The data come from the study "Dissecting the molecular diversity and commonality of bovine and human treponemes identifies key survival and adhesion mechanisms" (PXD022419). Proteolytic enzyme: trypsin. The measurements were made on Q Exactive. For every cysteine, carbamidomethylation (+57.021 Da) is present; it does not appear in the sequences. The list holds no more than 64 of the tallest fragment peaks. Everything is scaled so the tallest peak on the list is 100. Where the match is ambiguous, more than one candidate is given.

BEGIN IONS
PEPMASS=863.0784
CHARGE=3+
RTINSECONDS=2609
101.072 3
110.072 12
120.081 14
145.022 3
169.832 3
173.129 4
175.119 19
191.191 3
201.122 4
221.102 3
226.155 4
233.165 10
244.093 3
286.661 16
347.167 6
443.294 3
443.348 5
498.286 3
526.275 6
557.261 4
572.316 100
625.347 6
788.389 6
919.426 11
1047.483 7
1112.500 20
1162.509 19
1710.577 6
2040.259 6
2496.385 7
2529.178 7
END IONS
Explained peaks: y1 +R at 175.119, y3 +GD at 347.167, y5 +PK at 572.316, y5++ at 286.661, y7 +TD at 788.389, y8 +M at 919.426, y10 +GA at 1047.483, y11 +D at 1162.509, b4 at 526.275, b5 +V at 625.347, b9 at 1112.500, a2 at 233.165, internal TV-CO at 173.129, internal TV at 201.122, internal PK at 226.155, internal QD at 244.093, imm. Q at 101.072, imm. H at 110.072, imm. F at 120.081
Best candidate: FIQHVQDEDLTVDGAMTDPKGDR, fairly high, 90%
Modifications: none
Formula: C109H171N31O40S
Calculated monoisotopic mass: 2586.2020 Da
Error: +4.4 ppm
Share of listed intensity explained: 83%
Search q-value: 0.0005
Protein: 4-hydroxybutyryl-CoA dehydratase/vinylacetyl-CoA-Delta-isomerase (HMPREF9195_01869, A0AA87NQI7)